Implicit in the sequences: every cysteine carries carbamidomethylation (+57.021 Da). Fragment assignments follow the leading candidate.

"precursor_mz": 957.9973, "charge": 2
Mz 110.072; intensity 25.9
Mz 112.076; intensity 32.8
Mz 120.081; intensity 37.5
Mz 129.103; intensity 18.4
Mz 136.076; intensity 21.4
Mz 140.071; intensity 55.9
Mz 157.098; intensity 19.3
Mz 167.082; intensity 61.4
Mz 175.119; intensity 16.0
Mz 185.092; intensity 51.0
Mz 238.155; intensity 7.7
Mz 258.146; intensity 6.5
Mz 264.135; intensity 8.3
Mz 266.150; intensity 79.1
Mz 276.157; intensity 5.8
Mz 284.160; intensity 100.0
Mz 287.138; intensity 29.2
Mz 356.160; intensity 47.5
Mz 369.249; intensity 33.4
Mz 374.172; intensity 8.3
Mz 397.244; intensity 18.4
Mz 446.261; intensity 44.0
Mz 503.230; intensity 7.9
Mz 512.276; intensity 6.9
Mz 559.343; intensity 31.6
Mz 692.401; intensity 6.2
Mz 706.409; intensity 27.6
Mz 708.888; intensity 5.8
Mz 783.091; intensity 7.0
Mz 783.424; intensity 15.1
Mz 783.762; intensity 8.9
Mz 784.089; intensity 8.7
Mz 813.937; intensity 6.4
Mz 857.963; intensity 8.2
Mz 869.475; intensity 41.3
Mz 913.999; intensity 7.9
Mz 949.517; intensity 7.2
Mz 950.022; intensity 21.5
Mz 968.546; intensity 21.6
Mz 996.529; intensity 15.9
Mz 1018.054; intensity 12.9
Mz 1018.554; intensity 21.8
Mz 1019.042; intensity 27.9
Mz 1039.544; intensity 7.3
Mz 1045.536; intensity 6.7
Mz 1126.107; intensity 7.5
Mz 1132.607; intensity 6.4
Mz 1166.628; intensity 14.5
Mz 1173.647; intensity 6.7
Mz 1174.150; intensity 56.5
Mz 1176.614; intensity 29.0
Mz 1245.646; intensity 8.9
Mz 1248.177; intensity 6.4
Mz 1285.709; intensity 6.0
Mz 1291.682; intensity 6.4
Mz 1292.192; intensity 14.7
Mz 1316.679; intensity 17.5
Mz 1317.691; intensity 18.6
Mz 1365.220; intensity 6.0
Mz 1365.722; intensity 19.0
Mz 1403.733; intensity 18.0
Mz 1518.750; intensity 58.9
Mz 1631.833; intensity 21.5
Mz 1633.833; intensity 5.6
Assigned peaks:
immonium F 120.081
y1-H2O+ 129.103
immonium Y 136.076
a2+ 157.098
b2-H2O+ 167.082
b2+ 185.092
y2-H2O+ 258.146
b3-H2O+ 266.150
y2+ 276.157
b3+ 284.160
a4+ 369.249
b4+ 397.244
y4+ 446.261
b5+ 512.276
y5+ 559.343
y6+ 706.409
y7+ 869.475
y8+ 968.546
y10+ 1245.646
y11+ 1316.679
y11+ M+1 1317.691
y12+ 1403.733
y13+ 1518.750
y14+ 1631.833
Suggested sequence: PSVIN[Deamidated]SANYVYFLGLEK
Confidence: very strong, 99%
Other contenders: -
Modifications: deamidation on N5
Mass error: +1.3 ppm
Share of listed intensity explained: 55%
Taxon: Homo sapiens
Measured neutral mass: 1913.980 Da

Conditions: Sample from Homo sapiens. The peptide ions were fragmented by HCD.